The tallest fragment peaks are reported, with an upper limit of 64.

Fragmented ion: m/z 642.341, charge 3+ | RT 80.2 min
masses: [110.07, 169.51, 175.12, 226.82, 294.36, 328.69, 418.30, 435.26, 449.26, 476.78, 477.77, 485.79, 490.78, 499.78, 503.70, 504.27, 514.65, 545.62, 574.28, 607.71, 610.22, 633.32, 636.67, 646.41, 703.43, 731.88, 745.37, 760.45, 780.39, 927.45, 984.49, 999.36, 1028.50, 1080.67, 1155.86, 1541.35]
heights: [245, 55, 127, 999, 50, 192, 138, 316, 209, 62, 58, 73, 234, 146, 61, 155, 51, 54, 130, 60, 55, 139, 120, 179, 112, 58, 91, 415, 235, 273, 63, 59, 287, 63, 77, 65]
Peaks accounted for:
110.07,immonium H
175.12,y1
418.30,b1
449.26,b6 2+
490.78,b7-H2O 2+
499.78,b7 2+
504.27,y4
574.28,y9-H2O 2+
633.32,y5
636.67,p-NH3 3+
646.41,b3
703.43,b4
760.45,b5
780.39,y6
927.45,y7
1028.50,y8
Call: [TMTpro]-ILDGGHTFFESIER
Assignment confidence: 99%
Other contenders: none
Mods: a TMTpro tag on the N-terminus; Calculated mass: 1924.0015 Da; Intensity explained: 55%; Bonds covered: 10 of 13; Protein match: Uncharacterized protein (Bd3291, Q6MI78); Residues: 88-101; Protein's organism: Bdellovibrio bacteriovorus; Residues whose order the peaks leave open: L2-D3, S11-E13

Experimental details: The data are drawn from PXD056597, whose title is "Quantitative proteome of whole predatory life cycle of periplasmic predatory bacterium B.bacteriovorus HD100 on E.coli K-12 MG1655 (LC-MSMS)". The sample was obtained from Bdellovibrio bacteriovorus HD100. Conditions of this sample: strain: HD100 and K-12 MG1655; material: cell pellet; genotype: wild type; medium: Ca/HEPES buffer. Proteolytic enzyme: trypsin. Spectra were acquired on Orbitrap Fusion Lumos.